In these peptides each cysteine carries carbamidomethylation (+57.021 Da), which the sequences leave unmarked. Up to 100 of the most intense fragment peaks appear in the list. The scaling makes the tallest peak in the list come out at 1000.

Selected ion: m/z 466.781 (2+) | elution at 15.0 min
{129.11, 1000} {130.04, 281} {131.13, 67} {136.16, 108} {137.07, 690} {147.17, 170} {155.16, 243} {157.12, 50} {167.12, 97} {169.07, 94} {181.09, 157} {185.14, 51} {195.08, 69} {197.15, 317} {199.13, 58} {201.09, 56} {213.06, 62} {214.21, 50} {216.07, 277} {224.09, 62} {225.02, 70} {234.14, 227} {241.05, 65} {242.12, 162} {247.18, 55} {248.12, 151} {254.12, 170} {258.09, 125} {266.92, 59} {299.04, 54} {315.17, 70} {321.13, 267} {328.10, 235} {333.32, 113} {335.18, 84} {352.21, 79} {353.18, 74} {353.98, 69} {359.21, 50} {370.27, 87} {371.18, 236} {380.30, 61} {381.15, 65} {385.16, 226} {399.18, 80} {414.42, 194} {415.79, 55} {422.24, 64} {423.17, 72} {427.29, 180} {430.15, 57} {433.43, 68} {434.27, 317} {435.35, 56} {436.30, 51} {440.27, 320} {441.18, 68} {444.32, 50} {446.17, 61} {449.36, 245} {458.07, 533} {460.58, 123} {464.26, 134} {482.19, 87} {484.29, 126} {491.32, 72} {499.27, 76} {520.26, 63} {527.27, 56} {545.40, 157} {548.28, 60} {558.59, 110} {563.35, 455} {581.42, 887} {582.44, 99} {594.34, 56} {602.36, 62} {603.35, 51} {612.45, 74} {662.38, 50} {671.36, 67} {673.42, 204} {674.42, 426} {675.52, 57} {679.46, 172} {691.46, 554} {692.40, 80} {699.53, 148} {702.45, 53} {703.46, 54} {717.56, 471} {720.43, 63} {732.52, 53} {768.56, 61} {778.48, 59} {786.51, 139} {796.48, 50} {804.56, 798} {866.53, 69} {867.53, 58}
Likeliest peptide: SQK[+8.0142]PVMVK[+8.0142] 99%
Elemental formula: C28[13C]12H73N7[15N]4O11S
Calculated monoisotopic mass: 931.5496 Da
Bond coverage: 6 of 7
Protein match: Large ribosomal subunit protein eL28 (RPL28, P46779)
Protein positions: 120-127
Organism: Homo sapiens
Measured neutral mass: 931.547 Da
Fragment ions:
155.16 → y1 +K[+8.0142]
254.12 → y2 +V
385.16 → y3 +M
484.29 → y4 +V
581.42 → y5 +P
717.56 → y6 +K[+8.0142]
216.07 → b2 +SQ
352.21 → b3 +K[+8.0142]
449.36 → b4 +P
679.46 → b6 +VM
778.48 → b7 +V
199.13 → b2-NH3
335.18 → b3-NH3
662.38 → b6-NH3
458.07 → p-H2O^2
582.44 → y5+i

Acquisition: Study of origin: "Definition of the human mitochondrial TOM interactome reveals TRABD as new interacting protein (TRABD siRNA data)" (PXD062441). This one is from Homo sapiens. Peptides were generated by digestion with trypsin. The peptide ions were fragmented by HCD; the mass spectrometer was Orbitrap Ascend. Fragment tolerance: 0.5 m/z.